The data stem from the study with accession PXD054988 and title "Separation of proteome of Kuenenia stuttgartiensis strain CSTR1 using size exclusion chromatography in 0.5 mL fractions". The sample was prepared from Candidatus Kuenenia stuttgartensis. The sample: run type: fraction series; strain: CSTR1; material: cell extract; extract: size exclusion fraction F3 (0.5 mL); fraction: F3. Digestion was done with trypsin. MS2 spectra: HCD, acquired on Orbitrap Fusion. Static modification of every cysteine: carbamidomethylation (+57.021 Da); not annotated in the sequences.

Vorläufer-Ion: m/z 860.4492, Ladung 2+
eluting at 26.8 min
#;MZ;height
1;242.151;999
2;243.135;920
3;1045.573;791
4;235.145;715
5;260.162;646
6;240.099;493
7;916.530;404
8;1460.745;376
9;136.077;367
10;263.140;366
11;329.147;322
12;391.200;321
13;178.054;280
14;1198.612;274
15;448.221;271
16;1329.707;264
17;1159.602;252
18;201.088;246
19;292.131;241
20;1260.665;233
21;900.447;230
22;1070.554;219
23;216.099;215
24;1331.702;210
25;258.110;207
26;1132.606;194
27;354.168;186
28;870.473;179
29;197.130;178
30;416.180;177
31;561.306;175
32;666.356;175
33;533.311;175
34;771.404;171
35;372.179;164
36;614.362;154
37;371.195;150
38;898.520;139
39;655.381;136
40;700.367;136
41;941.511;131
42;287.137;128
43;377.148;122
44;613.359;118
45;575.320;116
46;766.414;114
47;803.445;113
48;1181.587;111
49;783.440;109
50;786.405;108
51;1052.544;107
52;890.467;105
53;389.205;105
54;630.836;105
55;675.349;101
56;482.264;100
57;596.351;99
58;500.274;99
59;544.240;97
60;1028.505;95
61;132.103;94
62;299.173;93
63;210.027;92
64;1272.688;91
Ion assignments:
y1 132.103
Imm-Y 136.077
internal AE 201.088
internal SQ 216.099
a2 235.145
internal EQ-H2O 240.099
y2-H2O 242.151
y2-NH3 243.135
internal EQ 258.110
y2 260.162
b2 263.140
internal SQA 287.137
internal YQ 292.131
internal QGI 299.173
internal QAE 329.147
y3-H2O 371.195
y3-NH3 372.179
y3 389.205
b3 391.200
internal ESQA 416.180
b4 448.221
a5 533.311
b5 561.306
b11²⁺ 630.836
b12²⁺ 666.356
b6 675.349
b7 803.445
b8-H2O 898.520
b8 916.530
b9 1045.573
b10 1132.606
y10 1159.602
b11 1260.665
y11 1272.688
y12 1329.707
b12 1331.702
b13 1460.745
Putative IDs:
1. VYQGINKLESQAEQL [99%]
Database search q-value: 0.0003 | Species: Kuenenia stuttgartiensis | Measured neutral mass: 1718.884 Da | Termini: one end was not made by the enzyme | Residues whose order the peaks leave open: V1-Y2